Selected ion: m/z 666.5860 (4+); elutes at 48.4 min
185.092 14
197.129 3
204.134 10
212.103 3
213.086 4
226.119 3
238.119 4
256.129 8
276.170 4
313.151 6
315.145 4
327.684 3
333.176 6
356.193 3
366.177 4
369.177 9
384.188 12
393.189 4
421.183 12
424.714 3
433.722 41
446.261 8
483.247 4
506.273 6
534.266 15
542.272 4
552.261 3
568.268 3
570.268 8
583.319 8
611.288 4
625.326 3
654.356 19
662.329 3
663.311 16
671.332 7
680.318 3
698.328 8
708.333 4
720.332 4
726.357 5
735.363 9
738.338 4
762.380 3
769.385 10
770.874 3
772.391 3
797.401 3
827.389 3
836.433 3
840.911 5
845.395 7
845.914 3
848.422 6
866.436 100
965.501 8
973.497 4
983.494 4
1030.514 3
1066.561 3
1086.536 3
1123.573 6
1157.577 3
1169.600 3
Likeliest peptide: SPAGAWQFKPVGDAGAGTVPDAHIEGK
Reliability: firm
Also possible: -
Theoretical neutral mass: 2662.3140 Da | Precursor error: +0.3 ppm | Bond coverage: 22 of 26 | Observed mass: 2662.315 Da | Stretches of unproven order: S1-P2, G12-D13, A14-G15, G26-K27
Fragment assignments:
  185.092 b2+
  197.129 internal PV
  204.134 y2+
  213.086 internal PD
  226.119 internal PAG
  238.119 b3-H2O+
  256.129 b3+
  276.170 internal FK
  313.151 b4+
  315.145 internal WQ
  327.684 y6++
  333.176 y3+
  356.193 y10+++
  366.177 b5-H2O+
  369.177 internal PVGD
  384.188 b5+
  421.183 internal PDAH
  424.714 y8-H2O++
  433.722 y8++
  446.261 y4+
  534.266 internal PDAHI
  542.272 a6+
  552.261 b6-H2O+
  570.268 b6+
  583.319 y5+
  654.356 y6+
  662.329 precursor-NH3++++
  663.311 internal PDAHIE
  671.332 b13++
  680.318 b7-H2O+
  698.328 b7+
  726.357 b15-H2O++
  735.363 b15++
  769.385 y7+
  770.874 b16++
  797.401 y17++
  827.389 b8-H2O+
  840.911 b18-H2O++
  845.395 b8+
  845.914 y18++
  848.422 y8-H2O+
  866.436 y8+
  965.501 y9+
  973.497 b9+
  983.494 y20++
  1066.561 y10+
  1123.573 y11+
  1157.577 b24-NH3++
  1169.600 b11+

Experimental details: The sample material stems from Maribacter sp. MAR_2009_72. Sample conditions: strain: MAR_2009_72 (DSM 29384); material: cells; medium: HaHa_100V with 0.3 g/L casamino acids; treatment: galactose; dose: 2 g/L; time: harvest at OD600 0.25. The protease here was trypsin. Fragmentation: HCD; instrument: Q Exactive HF.